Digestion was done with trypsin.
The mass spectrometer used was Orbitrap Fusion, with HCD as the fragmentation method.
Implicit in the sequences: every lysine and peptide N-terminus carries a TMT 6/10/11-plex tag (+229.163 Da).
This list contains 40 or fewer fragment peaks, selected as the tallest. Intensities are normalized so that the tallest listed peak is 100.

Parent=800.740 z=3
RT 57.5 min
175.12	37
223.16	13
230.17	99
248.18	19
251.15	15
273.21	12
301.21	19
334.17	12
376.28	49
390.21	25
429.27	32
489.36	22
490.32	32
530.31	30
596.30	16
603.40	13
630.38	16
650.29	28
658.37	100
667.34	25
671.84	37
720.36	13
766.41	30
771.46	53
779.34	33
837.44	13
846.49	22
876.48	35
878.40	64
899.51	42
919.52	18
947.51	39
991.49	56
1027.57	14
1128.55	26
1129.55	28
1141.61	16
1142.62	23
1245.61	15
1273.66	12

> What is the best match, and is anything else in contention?
AQTQLQQNMHLVEMESQR
Probability: 99%

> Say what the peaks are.
y1 = 175.12; y3 = 390.21; y5 = 650.29; y6 = 779.34; y7 = 878.40; y8 = 991.49; y9 = 1128.55; b1 = 301.21; b2 = 429.27; b3 = 530.31; b4 = 658.37; b5 = 771.46; b6 = 899.51; b7 = 1027.57; b8 = 1141.61; a1 = 273.21; a4 = 630.38; internal-HL-CO = 223.16; internal-HL = 251.15; tag ion = 230.17; y9 isotope = 1129.55

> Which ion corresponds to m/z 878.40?
Assignment for m/z 878.40: y7, i.e. the last 7 residues (VEMESQR), charge 1+.